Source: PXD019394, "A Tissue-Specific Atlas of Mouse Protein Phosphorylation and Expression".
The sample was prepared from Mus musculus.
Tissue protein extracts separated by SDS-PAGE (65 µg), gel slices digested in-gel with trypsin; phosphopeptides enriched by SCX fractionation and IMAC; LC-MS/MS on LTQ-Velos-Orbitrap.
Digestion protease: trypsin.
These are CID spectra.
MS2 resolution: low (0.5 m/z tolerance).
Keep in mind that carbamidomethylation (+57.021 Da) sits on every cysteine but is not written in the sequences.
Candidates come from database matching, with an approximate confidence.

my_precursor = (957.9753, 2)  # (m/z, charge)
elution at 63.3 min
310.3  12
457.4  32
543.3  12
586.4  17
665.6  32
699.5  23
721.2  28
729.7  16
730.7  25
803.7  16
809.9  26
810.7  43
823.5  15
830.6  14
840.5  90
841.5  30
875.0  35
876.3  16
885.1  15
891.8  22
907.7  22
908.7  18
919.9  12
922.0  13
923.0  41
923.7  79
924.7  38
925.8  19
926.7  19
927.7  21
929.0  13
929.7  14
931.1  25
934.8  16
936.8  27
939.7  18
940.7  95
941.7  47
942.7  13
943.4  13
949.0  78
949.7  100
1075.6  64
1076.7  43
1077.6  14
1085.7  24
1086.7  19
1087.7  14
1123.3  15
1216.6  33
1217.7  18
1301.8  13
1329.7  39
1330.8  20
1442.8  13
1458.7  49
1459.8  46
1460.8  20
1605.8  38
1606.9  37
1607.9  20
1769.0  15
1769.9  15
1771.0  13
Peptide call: RPLSVATDNMMLEFYK
Certainty: good
Elemental formula: C85H135N21O25S2
Calculated mass: 1913.9379 Da
Protein: Rho GTPase-activating protein 44 (Arhgap44, Q5SSM3)
Organism: Mus musculus
Observed mass: 1913.936 Da
Ion assignments: y2 310.3 | y3 457.4 | y4 586.4 | y5 699.5 | y6 830.6 | y8 1075.6 | b8 840.5 | b10 1085.7 | b10 2+ 543.3 | b11 1216.6 | b12 1329.7 | b12 2+ 665.6 | b13 1458.7 | b14 1605.8 | b14 2+ 803.7 | b15 1769.0 | b15 2+ 885.1 | b8-NH3 823.5 | parent-H2O 2+ 949.0 | b8 iso1 841.5 | y8 iso1 1076.7 | b10 iso1 1086.7 | b11 iso1 1217.7 | b12 iso1 1330.8 | b13 iso1 1459.8 | b14 iso1 1606.9 | b15 iso1 1769.9